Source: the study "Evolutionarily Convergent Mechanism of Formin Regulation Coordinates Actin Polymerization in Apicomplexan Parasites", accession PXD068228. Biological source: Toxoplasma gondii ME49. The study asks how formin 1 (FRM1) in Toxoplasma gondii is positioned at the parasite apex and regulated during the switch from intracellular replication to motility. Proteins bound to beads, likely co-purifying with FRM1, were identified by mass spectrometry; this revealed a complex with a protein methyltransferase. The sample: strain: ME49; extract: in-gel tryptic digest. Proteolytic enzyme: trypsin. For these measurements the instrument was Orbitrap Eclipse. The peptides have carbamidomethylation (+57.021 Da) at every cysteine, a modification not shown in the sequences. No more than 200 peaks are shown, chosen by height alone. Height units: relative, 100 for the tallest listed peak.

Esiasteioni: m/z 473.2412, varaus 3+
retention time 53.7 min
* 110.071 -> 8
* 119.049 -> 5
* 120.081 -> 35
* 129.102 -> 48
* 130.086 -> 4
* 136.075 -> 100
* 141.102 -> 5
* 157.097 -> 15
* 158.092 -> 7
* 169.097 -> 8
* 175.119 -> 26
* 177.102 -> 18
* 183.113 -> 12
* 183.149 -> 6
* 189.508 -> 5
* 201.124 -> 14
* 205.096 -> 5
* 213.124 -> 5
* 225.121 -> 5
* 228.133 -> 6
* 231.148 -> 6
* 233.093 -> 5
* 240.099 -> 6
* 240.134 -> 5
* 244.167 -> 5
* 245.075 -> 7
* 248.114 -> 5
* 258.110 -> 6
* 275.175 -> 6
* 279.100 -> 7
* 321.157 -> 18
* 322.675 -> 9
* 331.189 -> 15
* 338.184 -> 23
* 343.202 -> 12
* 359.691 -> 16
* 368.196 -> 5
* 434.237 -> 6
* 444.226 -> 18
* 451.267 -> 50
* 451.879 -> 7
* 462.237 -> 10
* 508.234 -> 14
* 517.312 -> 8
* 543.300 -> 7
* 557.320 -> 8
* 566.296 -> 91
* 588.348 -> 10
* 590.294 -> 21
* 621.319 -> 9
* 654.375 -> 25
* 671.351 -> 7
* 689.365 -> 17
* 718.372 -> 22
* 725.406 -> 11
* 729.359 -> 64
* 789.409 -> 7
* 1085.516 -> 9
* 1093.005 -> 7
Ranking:
  GFKEQVYDIYR 0.99
Mods: none; Formula: C66H96N16O19; Calculated mass: 1416.7038 Da; Precursor error: -1.4 ppm; Bonds covered: 9 of 10; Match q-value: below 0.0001; From protein: RNA helicase (TGME49_256770, A0A125YSV6); Residues: 180-190; Protein's organism: Toxoplasma gondii; Neutral mass: 1416.702 Da; Order not shown by the fragments: G1-F2
Interpreted peaks: 136.075 [Imm-Y], 566.296 [y4], 729.359 [y5], 451.267 [y3], 120.081 [Imm-F], 175.119 [y1], 338.184 [y2], 590.294 [b5], 321.157 [y2-NH3], 444.226 [b4-H2O], 177.102 [a2], 689.365 [b6], 462.237 [b4], 1085.516 [y8], 158.092 [y1-NH3], 279.100 [internal YD], 671.351 [b6-H2O], 240.099 [internal EQ-H2O], 228.133 [internal QV], 434.237 [y3-NH3], 258.110 [internal EQ], 205.096 [b2]